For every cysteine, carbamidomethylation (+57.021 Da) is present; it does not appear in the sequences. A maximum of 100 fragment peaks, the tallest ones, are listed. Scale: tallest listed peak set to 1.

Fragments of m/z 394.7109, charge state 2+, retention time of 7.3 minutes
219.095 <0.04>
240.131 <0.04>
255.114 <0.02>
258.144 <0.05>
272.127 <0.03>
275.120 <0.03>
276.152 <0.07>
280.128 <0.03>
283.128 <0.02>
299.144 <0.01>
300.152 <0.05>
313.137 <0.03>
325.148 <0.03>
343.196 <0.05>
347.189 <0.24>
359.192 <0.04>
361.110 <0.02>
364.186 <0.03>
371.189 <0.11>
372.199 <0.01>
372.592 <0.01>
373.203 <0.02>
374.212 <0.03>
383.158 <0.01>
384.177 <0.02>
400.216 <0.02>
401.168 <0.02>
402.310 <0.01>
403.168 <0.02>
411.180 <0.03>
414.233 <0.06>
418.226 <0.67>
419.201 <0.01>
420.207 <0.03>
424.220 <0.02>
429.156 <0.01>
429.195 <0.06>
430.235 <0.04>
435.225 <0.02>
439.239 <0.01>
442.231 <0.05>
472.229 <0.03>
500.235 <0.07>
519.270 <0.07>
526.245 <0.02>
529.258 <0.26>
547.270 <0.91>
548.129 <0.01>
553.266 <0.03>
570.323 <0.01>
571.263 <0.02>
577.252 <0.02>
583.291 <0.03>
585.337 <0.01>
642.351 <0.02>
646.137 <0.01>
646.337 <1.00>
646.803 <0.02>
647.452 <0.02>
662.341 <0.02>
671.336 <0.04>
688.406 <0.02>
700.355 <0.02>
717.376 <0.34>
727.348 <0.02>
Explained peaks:
y(2)	276.152
y(3)	347.189
y(4)	418.226
y(5)	547.270
y(6)	646.337
y(7)	717.376
y(7)++	359.192
b(4)	371.189
b(5)	442.231
y(2)-H2O	258.144
y(4)-H2O	400.216
y(5)-H2O	529.258
y(7)-NH3	700.355
b(5)-H2O	424.220
a(4)	343.196
a(5)	414.233
internal-AVE	300.152
What it could be: {"AAVEAAEK": 0.99}
Modified residues: none
Molecular formula: C33H57N9O13
Monoisotopic mass: 787.4076 Da
Error: -0.4 ppm
Share of listed intensity explained: 77%
Backbone bonds with an ion: 6 of 7
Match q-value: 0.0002
Protein: Tapemeasure protein (22, Q9B099)
Protein positions: 27-34
Taxon: Mycobacterium phage
Neutral mass: 787.407 Da
Stretches of unproven order: E7-K8

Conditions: The sample is from Mycobacterium phage Bxb1. Sample conditions: material: purified phage particles; extract: SDS lysate, S-trap tryptic digest. Proteins were digested with trypsin. Recorded on timsTOF Pro 2.